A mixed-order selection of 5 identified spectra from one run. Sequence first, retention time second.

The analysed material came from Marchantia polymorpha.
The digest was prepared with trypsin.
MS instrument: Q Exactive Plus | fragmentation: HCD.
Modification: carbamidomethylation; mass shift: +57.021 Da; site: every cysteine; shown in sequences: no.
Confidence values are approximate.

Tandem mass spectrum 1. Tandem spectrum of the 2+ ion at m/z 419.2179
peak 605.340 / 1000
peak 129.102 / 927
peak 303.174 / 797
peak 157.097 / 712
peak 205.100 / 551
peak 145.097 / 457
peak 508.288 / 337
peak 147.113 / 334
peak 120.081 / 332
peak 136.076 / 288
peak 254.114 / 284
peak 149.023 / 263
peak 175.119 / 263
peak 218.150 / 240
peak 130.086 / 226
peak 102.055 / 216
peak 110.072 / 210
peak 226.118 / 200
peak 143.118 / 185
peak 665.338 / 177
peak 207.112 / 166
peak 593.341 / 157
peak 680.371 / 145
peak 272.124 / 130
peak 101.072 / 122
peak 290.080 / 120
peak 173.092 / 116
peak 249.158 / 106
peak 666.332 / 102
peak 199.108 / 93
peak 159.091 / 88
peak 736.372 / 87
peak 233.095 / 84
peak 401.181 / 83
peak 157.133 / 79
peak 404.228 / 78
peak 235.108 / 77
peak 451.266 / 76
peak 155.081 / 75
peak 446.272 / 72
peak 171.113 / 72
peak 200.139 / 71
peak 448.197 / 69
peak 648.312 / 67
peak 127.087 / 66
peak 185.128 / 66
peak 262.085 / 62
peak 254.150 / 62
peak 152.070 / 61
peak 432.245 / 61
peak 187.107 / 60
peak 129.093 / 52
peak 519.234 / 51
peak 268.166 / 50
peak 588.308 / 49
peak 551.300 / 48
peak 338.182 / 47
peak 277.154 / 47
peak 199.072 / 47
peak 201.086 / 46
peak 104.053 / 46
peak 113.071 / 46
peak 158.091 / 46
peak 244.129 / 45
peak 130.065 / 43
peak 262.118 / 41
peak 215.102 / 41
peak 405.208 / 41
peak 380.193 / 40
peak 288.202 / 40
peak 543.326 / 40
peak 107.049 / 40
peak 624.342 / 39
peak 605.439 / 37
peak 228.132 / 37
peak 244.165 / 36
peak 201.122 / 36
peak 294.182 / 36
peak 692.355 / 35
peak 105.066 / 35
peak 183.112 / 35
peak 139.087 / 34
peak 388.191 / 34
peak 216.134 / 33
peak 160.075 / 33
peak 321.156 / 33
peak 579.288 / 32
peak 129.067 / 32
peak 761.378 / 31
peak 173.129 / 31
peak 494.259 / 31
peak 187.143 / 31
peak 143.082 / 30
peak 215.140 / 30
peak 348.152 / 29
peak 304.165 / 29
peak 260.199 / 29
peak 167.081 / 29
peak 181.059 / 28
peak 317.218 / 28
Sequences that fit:
- TANFWAK - 99%
Fragment annotation: {"F immonium": 120.081, "y1-H2O": 129.102, "y1-NH3": 130.086, "a2": 145.097, "y1": 147.113, "b2-H2O": 155.081, "W immonium": 159.091, "b2": 173.092, "y2-H2O": 200.139, "y2-NH3": 201.122, "y2": 218.150, "y3": 404.228, "y4": 551.300, "y5-NH3": 648.312, "y5": 665.338, "y6": 736.372}
RT (min): 44.3

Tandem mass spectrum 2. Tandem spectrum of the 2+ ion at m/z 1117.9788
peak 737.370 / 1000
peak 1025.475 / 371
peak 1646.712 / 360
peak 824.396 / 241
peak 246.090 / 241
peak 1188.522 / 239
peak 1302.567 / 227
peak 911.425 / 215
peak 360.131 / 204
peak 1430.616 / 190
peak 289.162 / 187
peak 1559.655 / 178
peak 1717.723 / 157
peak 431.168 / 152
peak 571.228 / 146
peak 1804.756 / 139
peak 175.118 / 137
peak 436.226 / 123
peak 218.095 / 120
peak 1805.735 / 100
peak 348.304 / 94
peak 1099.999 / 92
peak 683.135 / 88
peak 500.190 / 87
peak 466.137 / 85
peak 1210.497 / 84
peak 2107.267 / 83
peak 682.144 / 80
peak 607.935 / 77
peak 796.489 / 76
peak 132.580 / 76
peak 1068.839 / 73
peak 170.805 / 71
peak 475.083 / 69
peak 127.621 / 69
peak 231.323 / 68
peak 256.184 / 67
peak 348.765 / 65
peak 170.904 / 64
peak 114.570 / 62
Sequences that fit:
- NMNASASEQNYNSSPGFFNR - 99%
Fragment annotation: {"y1": 175.118, "a2": 218.095, "b2": 246.090, "y2": 289.162, "b3": 360.131, "b4": 431.168, "y3": 436.226, "b5-H2O": 500.190, "b6-H2O": 571.228, "y6": 737.370, "y7": 824.396, "y8": 911.425, "y9": 1025.475, "y10": 1188.522, "b11": 1210.497, "y11": 1302.567, "y12": 1430.616, "y13": 1559.655, "y14": 1646.712, "y15": 1717.723, "y16": 1804.756}
RT (min): 66.8

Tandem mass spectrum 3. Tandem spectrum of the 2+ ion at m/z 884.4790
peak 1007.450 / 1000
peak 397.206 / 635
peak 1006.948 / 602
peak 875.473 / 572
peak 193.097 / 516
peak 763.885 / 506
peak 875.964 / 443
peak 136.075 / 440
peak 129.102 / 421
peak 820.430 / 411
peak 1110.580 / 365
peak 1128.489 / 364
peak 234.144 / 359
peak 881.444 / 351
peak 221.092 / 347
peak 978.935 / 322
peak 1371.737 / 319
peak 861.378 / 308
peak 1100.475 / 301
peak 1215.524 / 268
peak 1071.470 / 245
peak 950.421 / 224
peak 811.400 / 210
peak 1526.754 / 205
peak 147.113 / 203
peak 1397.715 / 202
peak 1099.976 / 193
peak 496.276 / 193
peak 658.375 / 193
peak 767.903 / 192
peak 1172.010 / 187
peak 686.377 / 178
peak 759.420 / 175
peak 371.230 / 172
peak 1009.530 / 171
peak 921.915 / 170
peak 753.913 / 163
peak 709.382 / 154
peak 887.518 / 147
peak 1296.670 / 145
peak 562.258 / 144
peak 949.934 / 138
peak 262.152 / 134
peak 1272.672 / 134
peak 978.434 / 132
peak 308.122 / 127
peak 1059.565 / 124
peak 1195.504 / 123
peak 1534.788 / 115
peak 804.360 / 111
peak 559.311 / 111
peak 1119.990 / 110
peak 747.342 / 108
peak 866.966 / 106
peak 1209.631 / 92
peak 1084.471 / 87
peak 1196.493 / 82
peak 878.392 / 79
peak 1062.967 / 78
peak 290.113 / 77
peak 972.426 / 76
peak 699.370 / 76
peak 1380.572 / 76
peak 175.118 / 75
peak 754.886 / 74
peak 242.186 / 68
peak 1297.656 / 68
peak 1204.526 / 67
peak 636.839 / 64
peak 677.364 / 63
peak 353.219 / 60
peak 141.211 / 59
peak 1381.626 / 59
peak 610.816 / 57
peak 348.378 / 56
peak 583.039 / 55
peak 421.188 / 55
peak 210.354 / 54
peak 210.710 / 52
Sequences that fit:
- KIETSVTKGDNVVYSK - 99%
Fragment annotation: {"y1-H2O": 129.102, "Y immonium": 136.075, "y1": 147.113, "y2": 234.144, "b2": 242.186, "b3-H2O": 353.219, "b3": 371.230, "y3": 397.206, "y4": 496.276, "b5": 559.311, "b12++": 636.839, "b6": 658.375, "b13-H2O++": 677.364, "b13++": 686.377, "y13++": 699.370, "y6": 709.382, "y14-H2O++": 754.886, "b7": 759.420, "y14++": 763.885, "b14++": 767.903, "y15++": 820.430, "p-H2O++": 875.473, "p-NH3++": 875.964, "y8": 881.444, "b8": 887.518, "y9": 1009.530, "b10": 1059.565, "y10": 1110.580, "y11": 1209.631, "b12": 1272.672, "y12": 1296.670, "b13": 1371.737, "y13": 1397.715, "y14": 1526.754, "b14": 1534.788}
RT (min): 35.7

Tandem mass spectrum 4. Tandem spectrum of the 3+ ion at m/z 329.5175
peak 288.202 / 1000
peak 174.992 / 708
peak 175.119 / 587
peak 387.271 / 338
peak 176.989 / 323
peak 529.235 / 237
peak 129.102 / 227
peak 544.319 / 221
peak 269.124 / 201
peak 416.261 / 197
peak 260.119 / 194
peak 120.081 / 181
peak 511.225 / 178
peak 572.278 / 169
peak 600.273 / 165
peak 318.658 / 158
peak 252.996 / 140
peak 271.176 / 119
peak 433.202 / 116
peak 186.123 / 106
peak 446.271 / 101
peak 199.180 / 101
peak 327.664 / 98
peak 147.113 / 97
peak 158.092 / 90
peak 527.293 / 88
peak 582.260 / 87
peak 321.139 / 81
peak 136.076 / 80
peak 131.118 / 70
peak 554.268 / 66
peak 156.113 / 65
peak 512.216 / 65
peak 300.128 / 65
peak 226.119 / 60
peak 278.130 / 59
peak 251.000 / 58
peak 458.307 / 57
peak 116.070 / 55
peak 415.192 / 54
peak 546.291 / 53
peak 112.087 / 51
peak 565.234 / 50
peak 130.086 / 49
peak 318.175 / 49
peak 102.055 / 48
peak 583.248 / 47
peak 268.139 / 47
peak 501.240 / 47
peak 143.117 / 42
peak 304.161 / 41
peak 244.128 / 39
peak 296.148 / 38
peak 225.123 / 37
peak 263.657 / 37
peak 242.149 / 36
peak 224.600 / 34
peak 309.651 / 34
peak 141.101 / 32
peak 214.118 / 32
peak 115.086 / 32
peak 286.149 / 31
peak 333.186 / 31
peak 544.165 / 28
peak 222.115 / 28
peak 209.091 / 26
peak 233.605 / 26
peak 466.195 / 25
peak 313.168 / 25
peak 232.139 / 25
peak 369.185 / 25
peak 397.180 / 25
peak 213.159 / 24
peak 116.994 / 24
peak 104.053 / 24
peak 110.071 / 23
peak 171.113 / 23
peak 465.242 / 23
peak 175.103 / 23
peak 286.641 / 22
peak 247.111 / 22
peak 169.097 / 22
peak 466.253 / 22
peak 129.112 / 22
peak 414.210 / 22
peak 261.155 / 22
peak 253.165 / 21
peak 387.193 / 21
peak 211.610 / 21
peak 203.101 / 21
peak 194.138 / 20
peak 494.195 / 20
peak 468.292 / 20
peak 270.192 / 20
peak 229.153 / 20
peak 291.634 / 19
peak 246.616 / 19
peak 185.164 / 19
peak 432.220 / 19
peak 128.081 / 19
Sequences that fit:
- ERENAVLR - 99%
Fragment annotation: {"a1": 102.055, "R-NH3 immonium": 112.087, "R immonium": 129.112, "y1-NH3": 158.092, "y1": 175.119, "y3++": 194.138, "b2-H2O": 268.139, "b2-NH3": 269.124, "y2-H2O": 270.192, "y2-NH3": 271.176, "b2": 286.149, "y2": 288.202, "b5-H2O++": 291.634, "a3": 387.193, "y3": 387.271, "b3-H2O": 397.180, "b3": 415.192, "y4": 458.307, "a4": 501.240, "b4-H2O": 511.225, "b4": 529.235, "a5": 572.278, "b5-H2O": 582.260, "b5-NH3": 583.248, "b5": 600.273}
RT (min): 14.4

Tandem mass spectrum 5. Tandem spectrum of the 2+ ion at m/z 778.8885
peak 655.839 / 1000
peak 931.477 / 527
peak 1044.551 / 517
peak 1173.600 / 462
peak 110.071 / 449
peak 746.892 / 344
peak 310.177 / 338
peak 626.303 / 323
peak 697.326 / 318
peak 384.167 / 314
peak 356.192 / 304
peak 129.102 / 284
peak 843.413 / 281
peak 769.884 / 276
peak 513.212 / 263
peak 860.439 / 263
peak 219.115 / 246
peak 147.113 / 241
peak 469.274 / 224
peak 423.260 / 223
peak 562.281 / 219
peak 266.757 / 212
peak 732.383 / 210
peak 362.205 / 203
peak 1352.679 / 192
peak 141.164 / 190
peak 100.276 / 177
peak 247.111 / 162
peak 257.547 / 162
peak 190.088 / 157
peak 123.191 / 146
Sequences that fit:
- M[Oxidation]VHELAQGLEASGAK - 99%
Fragment annotation: {"H immonium": 110.071, "y1-H2O": 129.102, "y1": 147.113, "a2": 219.115, "b2": 247.111, "y4": 362.205, "b3": 384.167, "b4": 513.212, "y6": 562.281, "b5": 626.303, "y13++": 655.839, "b6": 697.326, "y8": 732.383, "p-CH4SO++": 746.892, "p-H2O++": 769.884, "y9-NH3": 843.413, "y9": 860.439, "y10": 931.477, "y11": 1044.551, "y12": 1173.600}
RT (min): 42.0